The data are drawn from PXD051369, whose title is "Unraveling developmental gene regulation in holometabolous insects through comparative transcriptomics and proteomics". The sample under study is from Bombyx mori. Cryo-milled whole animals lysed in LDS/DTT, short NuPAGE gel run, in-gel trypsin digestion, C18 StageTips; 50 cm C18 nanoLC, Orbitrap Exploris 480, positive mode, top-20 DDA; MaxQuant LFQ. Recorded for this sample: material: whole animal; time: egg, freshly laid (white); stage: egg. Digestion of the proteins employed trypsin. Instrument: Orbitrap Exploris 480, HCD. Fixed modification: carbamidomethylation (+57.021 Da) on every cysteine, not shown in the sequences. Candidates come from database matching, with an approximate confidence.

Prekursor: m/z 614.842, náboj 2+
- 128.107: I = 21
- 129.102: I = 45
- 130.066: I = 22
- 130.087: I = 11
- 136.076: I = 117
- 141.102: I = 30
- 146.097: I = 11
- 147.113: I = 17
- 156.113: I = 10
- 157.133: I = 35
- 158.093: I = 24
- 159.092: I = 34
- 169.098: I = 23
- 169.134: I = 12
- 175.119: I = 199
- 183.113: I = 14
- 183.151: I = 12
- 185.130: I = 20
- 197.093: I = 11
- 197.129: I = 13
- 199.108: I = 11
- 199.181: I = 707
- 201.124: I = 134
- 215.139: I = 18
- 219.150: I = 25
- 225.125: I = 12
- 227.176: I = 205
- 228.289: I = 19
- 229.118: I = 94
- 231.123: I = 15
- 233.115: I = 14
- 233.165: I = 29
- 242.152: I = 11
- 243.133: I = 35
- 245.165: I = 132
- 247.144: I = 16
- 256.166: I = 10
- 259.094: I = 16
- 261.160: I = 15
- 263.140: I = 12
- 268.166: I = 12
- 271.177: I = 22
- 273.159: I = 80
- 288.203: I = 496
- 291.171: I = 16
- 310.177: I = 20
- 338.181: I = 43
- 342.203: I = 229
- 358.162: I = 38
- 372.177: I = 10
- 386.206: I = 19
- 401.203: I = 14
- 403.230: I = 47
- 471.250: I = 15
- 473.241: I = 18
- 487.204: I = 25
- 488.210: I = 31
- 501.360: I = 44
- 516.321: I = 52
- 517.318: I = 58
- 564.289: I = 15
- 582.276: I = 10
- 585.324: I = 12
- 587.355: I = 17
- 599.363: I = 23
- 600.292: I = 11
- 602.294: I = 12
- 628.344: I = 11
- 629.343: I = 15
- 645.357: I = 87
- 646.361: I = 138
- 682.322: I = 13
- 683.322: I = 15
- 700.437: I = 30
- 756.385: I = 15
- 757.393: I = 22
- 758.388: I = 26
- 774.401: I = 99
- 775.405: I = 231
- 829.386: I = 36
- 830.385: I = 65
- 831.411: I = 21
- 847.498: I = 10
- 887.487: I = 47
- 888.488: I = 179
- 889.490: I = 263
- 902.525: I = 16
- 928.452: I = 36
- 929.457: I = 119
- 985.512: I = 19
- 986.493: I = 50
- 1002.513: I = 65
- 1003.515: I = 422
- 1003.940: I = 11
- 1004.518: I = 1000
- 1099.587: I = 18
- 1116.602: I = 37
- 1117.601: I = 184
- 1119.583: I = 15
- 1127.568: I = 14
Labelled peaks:
y1 175.119
y2 288.203
y3 403.230
y5 645.357
y6 774.401
y7 887.487
y8 1002.513
b2 227.176
b3 342.203
y1-NH3 158.093
y2-NH3 271.177
y3-NH3 386.206
y6-H2O 756.385
a2 199.181
int(DLE) 358.162
int(LEE) 372.177
int(DLEE) 487.204
Putative peptide: LLDLEELDLR
Confidence in the match: almost certain
Modifications: none
Chemical formula: C54H93N13O19
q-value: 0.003
Organism: Bombyx mori
Precursor neutral mass: 1227.669 Da